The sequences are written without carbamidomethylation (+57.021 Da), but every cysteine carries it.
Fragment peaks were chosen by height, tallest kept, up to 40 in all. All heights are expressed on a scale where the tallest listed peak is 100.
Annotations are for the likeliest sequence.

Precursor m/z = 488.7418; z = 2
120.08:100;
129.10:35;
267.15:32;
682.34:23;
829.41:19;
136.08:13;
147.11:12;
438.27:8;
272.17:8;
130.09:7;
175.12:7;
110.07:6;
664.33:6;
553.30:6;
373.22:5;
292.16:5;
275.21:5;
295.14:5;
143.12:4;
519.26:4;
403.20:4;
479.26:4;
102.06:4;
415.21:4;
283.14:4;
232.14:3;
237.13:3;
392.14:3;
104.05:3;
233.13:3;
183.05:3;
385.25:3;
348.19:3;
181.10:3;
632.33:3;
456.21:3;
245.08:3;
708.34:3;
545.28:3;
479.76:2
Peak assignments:
147.11 y1
275.21 y2
438.27 y3
553.30 y4
682.34 y5
829.41 y6
415.21 y6²⁺
295.14 b2
129.10 y1-H2O
130.09 y1-NH3
664.33 y5-H2O
267.15 a2
245.08 int. ED
292.16 int. YK
392.14 int. FED
102.06 Imm-E
120.08 Imm-F
136.08 Imm-Y
Hits: {"FFEDYKK": "99%"}
Modifications: none
Monoisotopic mass: 975.4702 Da
Precursor mass error: -1.2 ppm
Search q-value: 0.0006
Precursor neutral mass: 975.469 Da
Residues whose order the peaks leave open: none

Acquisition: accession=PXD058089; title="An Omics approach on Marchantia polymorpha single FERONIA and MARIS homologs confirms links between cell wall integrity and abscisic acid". Species sampled: Marchantia polymorpha. Conditions of this sample: run type: fraction series; material: thallus with rhizoids; pooled conditions: Tak-1, Tak-2, Mpfer-1, Mpmri-1; extract: strong cation exchange fractionation; fraction: SCX fraction 8. The digest was prepared with trypsin. Instrument: Q Exactive Plus, HCD.